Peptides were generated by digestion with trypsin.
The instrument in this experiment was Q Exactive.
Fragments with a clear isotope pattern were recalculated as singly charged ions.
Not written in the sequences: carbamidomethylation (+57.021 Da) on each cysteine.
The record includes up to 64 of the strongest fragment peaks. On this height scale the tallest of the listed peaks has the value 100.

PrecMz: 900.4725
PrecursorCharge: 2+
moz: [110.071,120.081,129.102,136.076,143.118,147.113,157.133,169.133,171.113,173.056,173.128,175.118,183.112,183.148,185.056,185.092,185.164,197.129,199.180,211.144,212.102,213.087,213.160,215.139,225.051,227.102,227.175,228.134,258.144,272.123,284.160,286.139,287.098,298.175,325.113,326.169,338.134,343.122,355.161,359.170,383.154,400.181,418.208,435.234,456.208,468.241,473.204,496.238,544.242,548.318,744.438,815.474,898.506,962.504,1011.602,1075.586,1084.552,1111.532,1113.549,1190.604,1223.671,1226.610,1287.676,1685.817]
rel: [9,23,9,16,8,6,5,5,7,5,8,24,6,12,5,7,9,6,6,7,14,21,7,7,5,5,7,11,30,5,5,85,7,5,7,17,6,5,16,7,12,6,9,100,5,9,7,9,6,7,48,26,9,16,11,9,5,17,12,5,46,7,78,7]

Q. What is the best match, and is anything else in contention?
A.
- DGILNPDIM(+15.99)APVIPYR | strong

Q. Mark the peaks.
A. 175.118 (y1 +R), 435.234 (y3 +PY), 548.318 (y4 +I), 744.438 (y6 +PV), 815.474 (y7 +A), 962.504 (y8 +M(+15.99)), 1075.586 (y9 +I), 1190.604 (y10 +D), 1287.676 (y11 +P), 173.056 (b2 +DG), 286.139 (b3 +I), 418.208 (y3-NH3), 898.506 (y8-CH4SO), 1223.671 (y11-CH4SO), 496.238 (b5-NH3), 258.144 (a3), 143.118 (internal GI-CO), 169.133 (internal PV-CO), 171.113 (internal GI), 183.148 (internal IP-CO), 185.092 (internal PD-CO), 185.164 (internal VI-CO), 197.129 (internal PV), 199.180 (internal IL-CO), 211.144 (internal IP), 212.102 (internal NP), 213.087 (internal PD), 213.160 (internal VI), 227.175 (internal IL), 228.134 (internal LN), 326.169 (internal PDI), 473.204 (internal PDIM(+15.99)), 544.242 (internal PDIM(+15.99)A), 136.076 (imm Y)

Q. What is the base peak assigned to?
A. That peak, m/z 435.234, is y3: the last 3 residues (PYR), charge 1+.

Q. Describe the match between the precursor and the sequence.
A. The calculated value is m/z 900.4717, and the resulting error is +0.9 ppm.